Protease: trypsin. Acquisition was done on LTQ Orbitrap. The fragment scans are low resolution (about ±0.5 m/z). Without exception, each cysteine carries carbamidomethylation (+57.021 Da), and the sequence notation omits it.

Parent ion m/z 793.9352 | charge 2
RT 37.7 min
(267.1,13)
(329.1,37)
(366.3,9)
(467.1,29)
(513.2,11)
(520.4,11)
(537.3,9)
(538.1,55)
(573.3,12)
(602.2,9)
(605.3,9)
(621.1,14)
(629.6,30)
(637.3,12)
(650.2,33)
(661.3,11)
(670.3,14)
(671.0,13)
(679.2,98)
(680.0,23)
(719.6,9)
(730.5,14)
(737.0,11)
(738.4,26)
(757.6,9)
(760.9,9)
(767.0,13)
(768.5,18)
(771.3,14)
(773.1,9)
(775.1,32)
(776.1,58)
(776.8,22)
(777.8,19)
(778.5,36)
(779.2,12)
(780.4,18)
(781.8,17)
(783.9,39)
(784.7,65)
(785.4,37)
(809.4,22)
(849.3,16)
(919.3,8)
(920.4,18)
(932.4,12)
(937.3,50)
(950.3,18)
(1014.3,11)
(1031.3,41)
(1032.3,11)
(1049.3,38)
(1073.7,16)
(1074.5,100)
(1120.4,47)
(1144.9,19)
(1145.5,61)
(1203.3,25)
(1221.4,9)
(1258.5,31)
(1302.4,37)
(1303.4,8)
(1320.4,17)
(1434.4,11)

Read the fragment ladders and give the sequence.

A neutral mass of 1585.856 Da follows from the precursor at m/z 793.9352 with charge 2+.

y-ion series, C-terminus onward, starting at 19.018 (water plus a proton):
y2 267.1: +248.1 = a gap (could be F + T, or M(+15.99) + T, in either order)
y3 366.3: +99.2 = V
y4 467.1: +100.8 = T
y5 538.1: +71.0 = A
y6 637.3: +99.2 = V
y7 738.4: +101.1 = T
y8 809.4: +71.0 = A
y9 937.3: +127.9 = K/Q
y10 1074.5: +137.2 = H
y11 1145.5: +71.0 = A
y12 1258.5: +113.0 = L/I
Between the last y ion and the whole peptide (MH+): 328.4 = residues left unassigned

The b-ion series, read from the N-terminus, with a start of 1.007 (one proton):
b(n) 329.1: +328.1 = residues left unassigned
b(n) 513.2: +184.1 = a gap (could be A + L/I, or P + S, in either order)
b(n) 650.2: +137.0 = H
b(n) 778.5: +128.3 = K/Q
b(n) 849.3: +70.8 = A
b(n) 950.3: +101.0 = T
b(n) 1049.3: +99.0 = V
b(n) 1120.4: +71.1 = A
b(n) 1221.4: +101.0 = T
b(n) 1320.4: +99.0 = V
Delta (MH+ - H2O - last b): 248.5 = a gap (could be F + T, or M(+15.99) + T, in either order)

That gives (328.1 Da)LAH(K/Q)ATVATV(248.1 Da); these steps do not settle the rest. Mass does not tell L from I, so L stands for either.

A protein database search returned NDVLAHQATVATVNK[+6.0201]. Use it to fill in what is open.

328.1 = NDV (calculated 328.138)
248.1 = NK[+6.0201] (calculated 248.158)
The peptide's calculated mass is 1585.852 Da.

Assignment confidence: near certain, 99%
Annotated peaks: 267.1: y2 | 366.3: y3 | 467.1: y4 | 538.1: y5 | 637.3: y6 | 738.4: y7 | 809.4: y8 | 937.3: y9 | 1074.5: y10 | 1145.5: y11 | 573.3: y11(2+) | 1258.5: y12 | 679.2: y13(2+) | 737.0: y14(2+) | 329.1: b3 | 513.2: b5 | 650.2: b6 | 778.5: b7 | 849.3: b8 | 950.3: b9 | 1049.3: b10 | 1120.4: b11 | 1221.4: b12 | 1320.4: b13 | 920.4: y9-17 | 932.4: b9-18 | 784.7: precursor-18(2+)